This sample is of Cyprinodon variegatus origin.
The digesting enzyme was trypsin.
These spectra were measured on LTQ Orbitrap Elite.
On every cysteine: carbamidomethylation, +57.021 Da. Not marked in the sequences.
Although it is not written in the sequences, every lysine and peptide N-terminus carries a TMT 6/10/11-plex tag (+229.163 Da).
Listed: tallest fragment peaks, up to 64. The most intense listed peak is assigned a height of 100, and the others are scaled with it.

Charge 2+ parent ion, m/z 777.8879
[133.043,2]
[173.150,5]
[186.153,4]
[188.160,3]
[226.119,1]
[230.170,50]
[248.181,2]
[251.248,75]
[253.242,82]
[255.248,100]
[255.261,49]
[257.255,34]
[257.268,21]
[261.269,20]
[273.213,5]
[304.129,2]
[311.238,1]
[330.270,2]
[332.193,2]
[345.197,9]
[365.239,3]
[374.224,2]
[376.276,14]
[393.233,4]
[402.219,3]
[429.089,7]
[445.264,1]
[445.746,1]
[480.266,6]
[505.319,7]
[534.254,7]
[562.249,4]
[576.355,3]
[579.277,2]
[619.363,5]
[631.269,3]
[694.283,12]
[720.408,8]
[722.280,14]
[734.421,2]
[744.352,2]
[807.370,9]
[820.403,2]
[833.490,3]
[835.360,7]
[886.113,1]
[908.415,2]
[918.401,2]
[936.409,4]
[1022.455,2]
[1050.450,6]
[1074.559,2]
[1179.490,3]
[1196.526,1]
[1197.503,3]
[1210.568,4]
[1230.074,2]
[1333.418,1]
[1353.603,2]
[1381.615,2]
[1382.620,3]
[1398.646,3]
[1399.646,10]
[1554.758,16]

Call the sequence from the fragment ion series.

The precursor at m/z 777.8879 with charge 2+ has a neutral mass of 1553.761 Da.

Reading from the C-terminal end, the y series starts at water plus a proton (19.018):
y1 376.276: +357.258 = K(+229.16)
y2 505.319: +129.043 = E
y3 619.363: +114.044 = N
y4 720.408: +101.045 = T
y5 833.490: +113.082 = L/I
y 1210.568: +377.078 = a gap of unknown composition
From: last y ion; to: whole peptide (MH+); difference: 344.20 = D with the terminal +229.16

Take a proton (1.007) as the start and read the b series from the N-terminus:
b1 345.197: +344.190 = D with the terminal +229.16
b2 402.219: +57.022 = G
b3 562.249: +160.030 = C(+57.02)
b4 722.280: +160.031 = C(+57.02)
b5 835.360: +113.080 = L/I
b6 936.409: +101.049 = T
b7 1050.450: +114.041 = N
b8 1179.490: +129.040 = E
The gap from the last b ion to the whole peptide (MH+, less water) is 357.27, which corresponds to K(+229.16)

The spectrum matches DGCCLTNEK, whose calculated mass is 1553.758 Da. Telling L from I takes more than these masses.

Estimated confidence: very strong, 99%
Interpreted peaks:
230.170: whole tag
1554.758: precursor
722.280: b4
376.276: y1
694.283: a4
807.370: a5
345.197: b1
720.408: y4
835.360: b5
505.319: y2
534.254: a3
1050.450: b7
619.363: y3
562.249: b3
1210.568: y8
936.409: b6
402.219: b2
1179.490: b8
833.490: y5
908.415: a6
918.401: b6-18
374.224: a2
1022.455: a7
133.043: imm. C(cam)